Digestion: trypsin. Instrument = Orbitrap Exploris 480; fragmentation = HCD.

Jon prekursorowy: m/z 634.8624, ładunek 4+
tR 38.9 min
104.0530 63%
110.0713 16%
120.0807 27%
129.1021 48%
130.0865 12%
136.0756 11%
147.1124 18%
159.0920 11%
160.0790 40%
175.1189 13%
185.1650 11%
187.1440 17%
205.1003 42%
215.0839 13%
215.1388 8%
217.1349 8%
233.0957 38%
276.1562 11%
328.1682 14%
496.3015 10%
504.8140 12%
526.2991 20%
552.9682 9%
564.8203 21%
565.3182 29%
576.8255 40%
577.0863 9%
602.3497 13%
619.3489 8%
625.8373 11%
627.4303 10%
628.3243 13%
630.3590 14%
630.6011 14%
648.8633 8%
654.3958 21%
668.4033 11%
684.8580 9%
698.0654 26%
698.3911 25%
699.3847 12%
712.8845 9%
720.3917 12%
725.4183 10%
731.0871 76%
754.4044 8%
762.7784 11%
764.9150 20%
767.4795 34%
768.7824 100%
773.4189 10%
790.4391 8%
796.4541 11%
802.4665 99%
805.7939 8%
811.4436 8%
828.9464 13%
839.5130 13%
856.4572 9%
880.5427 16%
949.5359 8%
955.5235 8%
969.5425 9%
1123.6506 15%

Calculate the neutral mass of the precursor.
Applying (m/z − 1.00728) × 4 yields 2535.420 Da.

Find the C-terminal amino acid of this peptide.
Lysine [K].

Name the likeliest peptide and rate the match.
{"MTIVVREKEDVLDQIIKHLEK": "99%"}

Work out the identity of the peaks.
104.0530 [immonium M], 110.0713 [immonium H], 129.1021 [y1-18], 130.0865 [y1-17], 147.1124 [y1], 187.1440 [TI-28 internal], 205.1003 [a2], 215.0839 [b2-18], 215.1388 [TI internal], 233.0957 [b2], 276.1562 [y2], 328.1682 [b3-18], 496.3015 [y8-17^2+], 504.8140 [y8^2+], 526.2991 [y4], 630.3590 [precursor-18^4+], 630.6011 [precursor-17^4+], 654.3958 [y5], 668.4033 [y11^2+], 698.0654 [y17^3+], 698.3911 [b12-18^2+], 731.0871 [y18^3+], 764.9150 [b13^2+], 767.4795 [y6], 768.7824 [y19^3+], 790.4391 [y13^2+], 802.4665 [y20^3+], 811.4436 [b7-18], 1123.6506 [y9]

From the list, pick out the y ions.
y1, y2, y4, y5, y6, y8, y9, y11, y13, y17, y18, y19 and y20.

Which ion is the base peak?
The ion y19^3+ accounts for m/z 768.7824: the last 19 residues (IVVREKEDVLDQIIKHLEK), charge 3+.